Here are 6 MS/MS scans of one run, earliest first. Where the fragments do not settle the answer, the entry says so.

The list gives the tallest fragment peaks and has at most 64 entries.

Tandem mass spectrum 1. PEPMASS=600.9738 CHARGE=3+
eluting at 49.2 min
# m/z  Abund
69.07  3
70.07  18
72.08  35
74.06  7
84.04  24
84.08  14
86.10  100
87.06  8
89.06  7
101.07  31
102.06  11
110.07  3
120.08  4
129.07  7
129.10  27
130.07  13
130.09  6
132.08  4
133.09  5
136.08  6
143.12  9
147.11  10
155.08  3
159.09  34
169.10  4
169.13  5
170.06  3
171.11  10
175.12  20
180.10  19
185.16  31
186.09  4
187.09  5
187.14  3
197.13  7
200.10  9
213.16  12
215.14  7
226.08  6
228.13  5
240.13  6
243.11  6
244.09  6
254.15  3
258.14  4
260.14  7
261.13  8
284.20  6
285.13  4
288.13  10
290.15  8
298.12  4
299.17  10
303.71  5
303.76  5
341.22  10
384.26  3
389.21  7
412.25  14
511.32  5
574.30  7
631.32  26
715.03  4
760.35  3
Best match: LVQAVTWQNEGGQVDR selected as M+1 (near certain)
Ion assignments: 175.12 [y1]; 290.15 [y2]; 389.21 [y3]; 574.30 [y5]; 631.32 [y6]; 760.35 [y7]; 213.16 [b2]; 341.22 [b3]; 412.25 [b4]; 511.32 [b5]; 185.16 [a2]; 384.26 [a4]; 143.12 [int(AV-CO)]; 171.11 [int(AV)]; 186.09 [int(GQ)]; 200.10 [int(QA)]; 226.08 [int(NE-H2O)]; 228.13 [int(VQ)]; 243.11 [int(QN)]; 244.09 [int(NE)]; 260.14 [int(TW-CO)]; 288.13 [int(TW)]; 299.17 [int(VQA)]; 72.08 [V immonium]; 74.06 [T immonium]; 84.04 [E-H2O immonium]; 86.10 [L/I immonium]; 87.06 [N immonium]; 101.07 [Q immonium]; 102.06 [E immonium]; 159.09 [W immonium]

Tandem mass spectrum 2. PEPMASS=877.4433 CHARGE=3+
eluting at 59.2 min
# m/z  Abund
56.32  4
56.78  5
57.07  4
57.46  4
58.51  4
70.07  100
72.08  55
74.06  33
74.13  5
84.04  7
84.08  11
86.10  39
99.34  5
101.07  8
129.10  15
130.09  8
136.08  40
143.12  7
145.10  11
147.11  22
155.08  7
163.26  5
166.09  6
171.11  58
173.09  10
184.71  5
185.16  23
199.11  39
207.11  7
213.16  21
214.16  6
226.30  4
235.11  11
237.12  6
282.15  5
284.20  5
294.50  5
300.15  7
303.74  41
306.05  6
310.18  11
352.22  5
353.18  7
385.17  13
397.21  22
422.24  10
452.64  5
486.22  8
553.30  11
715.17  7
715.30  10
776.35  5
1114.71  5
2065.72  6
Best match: TPTADLEDDRPQLPDEVALGVSYK selected as M+1 (very likely)
Ion assignments: 147.11 [y1]; 74.06 [y1++]; 310.18 [y2]; 397.21 [y3]; 553.30 [y5]; 199.11 [b2]; 300.15 [b3]; 486.22 [b5]; 129.10 [y1-H2O]; 130.09 [y1-NH3]; 282.15 [b3-H2O]; 353.18 [b4-H2O]; 171.11 [a2]; 145.10 [int(TA-CO)]; 155.08 [int(TA-H2O)]; 173.09 [int(TA)]; 284.20 [int(VAL)]; 385.17 [int(PTAD)]; 70.07 [P immonium]; 72.08 [V immonium]; 84.04 [E-H2O immonium]; 84.08 [K-NH3 immonium]; 86.10 [L/I immonium]; 101.07 [Q immonium]; 136.08 [Y immonium]

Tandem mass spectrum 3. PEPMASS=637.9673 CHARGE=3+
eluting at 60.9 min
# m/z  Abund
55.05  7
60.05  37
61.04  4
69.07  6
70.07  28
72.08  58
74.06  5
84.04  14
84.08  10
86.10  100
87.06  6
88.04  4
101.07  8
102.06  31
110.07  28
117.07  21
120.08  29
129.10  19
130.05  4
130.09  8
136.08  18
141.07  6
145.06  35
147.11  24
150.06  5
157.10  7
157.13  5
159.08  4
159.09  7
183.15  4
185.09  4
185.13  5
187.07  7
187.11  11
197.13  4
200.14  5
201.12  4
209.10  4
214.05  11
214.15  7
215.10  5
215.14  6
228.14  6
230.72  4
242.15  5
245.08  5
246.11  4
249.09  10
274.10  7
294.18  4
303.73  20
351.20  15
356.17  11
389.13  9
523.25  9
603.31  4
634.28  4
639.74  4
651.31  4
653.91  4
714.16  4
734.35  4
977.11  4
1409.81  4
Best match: SGEDVFAHFSAIQGDGFK (very likely)
Ion assignments: 147.11 [y1]; 74.06 [y1++]; 294.18 [y2]; 351.20 [y3]; 523.25 [y5]; 651.31 [y6]; 145.06 [b2]; 274.10 [b3]; 389.13 [b4]; 129.10 [y1-H2O]; 130.09 [y1-NH3]; 634.28 [y6-NH3]; 60.05 [a1]; 117.07 [a2]; 246.11 [a3]; 141.07 [int(SA-H2O)]; 157.13 [int(AI-CO)]; 159.08 [int(SA)]; 185.13 [int(AI)]; 187.07 [int(GE)]; 187.11 [int(DV-CO)]; 209.10 [int(AH)]; 214.15 [int(IQ-CO)]; 215.10 [int(DV)]; 242.15 [int(IQ)]; 245.08 [int(ED)]; 356.17 [int(FAH)]; 72.08 [V immonium]; 84.04 [E-H2O immonium]; 84.08 [K-NH3 immonium]; 86.10 [L/I immonium]; 88.04 [D immonium]; 101.07 [Q immonium]; 102.06 [E immonium]; 110.07 [H immonium]; 120.08 [F immonium]

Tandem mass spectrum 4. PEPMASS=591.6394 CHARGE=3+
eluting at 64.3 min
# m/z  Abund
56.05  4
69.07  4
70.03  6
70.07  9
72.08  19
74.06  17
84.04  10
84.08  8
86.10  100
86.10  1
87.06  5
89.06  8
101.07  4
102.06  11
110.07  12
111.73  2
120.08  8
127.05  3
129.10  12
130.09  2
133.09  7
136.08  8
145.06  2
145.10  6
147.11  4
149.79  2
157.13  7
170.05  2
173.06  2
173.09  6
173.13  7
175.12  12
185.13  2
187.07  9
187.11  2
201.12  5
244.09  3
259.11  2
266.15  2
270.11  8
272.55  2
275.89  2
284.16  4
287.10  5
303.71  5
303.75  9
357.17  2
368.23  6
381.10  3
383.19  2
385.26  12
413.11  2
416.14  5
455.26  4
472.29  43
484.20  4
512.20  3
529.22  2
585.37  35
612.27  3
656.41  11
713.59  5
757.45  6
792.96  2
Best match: N[+0.9840]GNELTSIGETAISPIR (very likely)
Ion assignments: 175.12 [y1]; 385.26 [y3]; 472.29 [y4]; 585.37 [y5]; 656.41 [y6]; 757.45 [y7]; 173.06 [b2]; 287.10 [b3]; 416.14 [b4]; 529.22 [b5]; 368.23 [y3-NH3]; 455.26 [y4-NH3]; 512.20 [b5-NH3]; 612.27 [b6-H2O]; 145.06 [a2]; 259.11 [a3]; 145.10 [int(TA-CO)]; 157.13 [int(AI-CO)]; 173.09 [int(TA)]; 173.13 [int(SI-CO)]; 185.13 [int(AI)]; 187.07 [int(GE)]; 201.12 [int(SI)]; 244.09 [int(NE)]; 357.17 [int(NEL)]; 70.07 [P immonium]; 74.06 [T immonium]; 84.04 [E-H2O immonium]; 86.10 [L/I immonium]; 87.06 [N immonium]; 102.06 [E immonium]

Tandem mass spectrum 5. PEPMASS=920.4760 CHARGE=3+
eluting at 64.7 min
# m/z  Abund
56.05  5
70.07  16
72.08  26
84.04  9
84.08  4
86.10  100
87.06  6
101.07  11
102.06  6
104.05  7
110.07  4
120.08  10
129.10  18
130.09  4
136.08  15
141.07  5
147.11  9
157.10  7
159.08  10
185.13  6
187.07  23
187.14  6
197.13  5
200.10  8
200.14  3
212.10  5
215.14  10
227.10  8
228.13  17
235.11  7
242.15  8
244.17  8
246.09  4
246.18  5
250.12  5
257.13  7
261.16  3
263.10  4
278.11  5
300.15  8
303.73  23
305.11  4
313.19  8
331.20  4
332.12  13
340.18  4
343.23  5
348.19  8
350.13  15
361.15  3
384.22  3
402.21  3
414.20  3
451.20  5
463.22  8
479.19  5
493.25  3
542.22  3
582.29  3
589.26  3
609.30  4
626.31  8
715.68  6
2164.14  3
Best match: no confident match

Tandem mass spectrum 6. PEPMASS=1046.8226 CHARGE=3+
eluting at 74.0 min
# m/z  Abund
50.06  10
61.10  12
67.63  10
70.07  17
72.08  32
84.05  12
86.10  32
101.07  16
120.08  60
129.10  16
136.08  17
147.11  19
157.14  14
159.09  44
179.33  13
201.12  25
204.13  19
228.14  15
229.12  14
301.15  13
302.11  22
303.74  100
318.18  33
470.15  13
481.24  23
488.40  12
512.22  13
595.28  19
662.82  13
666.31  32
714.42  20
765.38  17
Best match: EVWDYVQNFAEFNNFQNQVVANYNGK selected as M+1 (very likely)
Ion assignments: 147.11 [y1]; 204.13 [y2]; 318.18 [y3]; 481.24 [y4]; 595.28 [y5]; 666.31 [y6]; 765.38 [y7]; 229.12 [b2]; 129.10 [y1-H2O]; 301.15 [y3-NH3]; 512.22 [b4-H2O]; 201.12 [a2]; 228.14 [int(VQ)]; 302.11 [int(WD)]; 72.08 [V immonium]; 84.05 [E-H2O immonium]; 101.07 [Q immonium]; 120.08 [F immonium]; 136.08 [Y immonium]; 159.09 [W immonium]

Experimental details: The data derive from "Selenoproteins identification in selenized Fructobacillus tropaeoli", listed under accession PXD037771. This one is from Fructobacillus tropaeoli. Recorded for this sample: strain: CRL 2034; material: cell-free extract; medium: MRSf; time: 24 h growth; extract: size-exclusion chromatography selenium peak fraction, trypsin digest. The enzyme used for digestion was trypsin. The mass spectrometer used was Q Exactive HF, with HCD as the fragmentation method.